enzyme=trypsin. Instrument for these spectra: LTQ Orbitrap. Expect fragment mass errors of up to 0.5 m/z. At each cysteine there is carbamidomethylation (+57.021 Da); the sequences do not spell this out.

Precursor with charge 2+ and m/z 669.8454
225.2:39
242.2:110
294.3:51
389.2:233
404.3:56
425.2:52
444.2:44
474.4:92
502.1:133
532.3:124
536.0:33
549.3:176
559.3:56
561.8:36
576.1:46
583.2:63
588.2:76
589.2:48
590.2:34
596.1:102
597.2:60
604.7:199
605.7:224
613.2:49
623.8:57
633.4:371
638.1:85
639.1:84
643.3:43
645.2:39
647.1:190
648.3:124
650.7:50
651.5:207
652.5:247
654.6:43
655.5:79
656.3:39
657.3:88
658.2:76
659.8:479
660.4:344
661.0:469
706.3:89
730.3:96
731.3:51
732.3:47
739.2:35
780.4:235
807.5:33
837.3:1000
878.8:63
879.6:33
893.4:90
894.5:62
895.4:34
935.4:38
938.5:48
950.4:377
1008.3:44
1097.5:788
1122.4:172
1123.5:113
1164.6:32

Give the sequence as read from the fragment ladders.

Since the precursor at m/z 669.8454 has charge 2+, its neutral mass is 1337.676 Da.

y series, reading in from the C-terminus, initial value water plus a proton (19.018):
y 404.3: +385.3 = a gap (residues unknown)
y 532.3: +128.0 = K/Q
y 633.4: +101.1 = T
y 780.4: +147.0 = F
y 837.3: +56.9 = G
y 950.4: +113.1 = L/I
y 1097.5: +147.1 = F
From the last y ion to the intact peptide (MH+): 241.2 = a gap that fits K/Q + L/I (order open)

b-ion ladder, read starting at the N-terminus, from a single proton (1.007):
b2 242.2: +241.2 = a gap that fits K/Q + L/I (order open)
b3 389.2: +147.0 = F
b5 559.3: +170.1 = a gap that fits A + V, or G + L/I (order open)
b6 706.3: +147.0 = F
b7 807.5: +101.2 = T
b8 935.4: +127.9 = K/Q
b10 1164.6: +229.2 = a gap that fits D + N, or K/Q + T (order open)
Gap from the last b ion to MH+ - H2O: 156.1 = R

These steps get as far as [241.2]FLGFT(K/Q)[229.2]R, leaving the gaps open. L = Leu or Ile.

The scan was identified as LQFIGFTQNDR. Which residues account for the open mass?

Gap 241.2 -> LQ (241.143)
Gap 229.2 -> ND (229.070)
Peptide mass: 1337.673 Da (calculated).

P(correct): 99%
Peak labels: 225.2 [b2-NH3]; 242.2 [b2]; 389.2 [b3]; 404.3 [y3]; 474.4 [a4]; 532.3 [y4]; 549.3 [y9²⁺]; 559.3 [b5]; 633.4 [y5]; 660.4 [parent-H2O²⁺]; 706.3 [b6]; 780.4 [y6]; 807.5 [b7]; 837.3 [y7]; 935.4 [b8]; 950.4 [y8]; 1097.5 [y9]; 1164.6 [b10]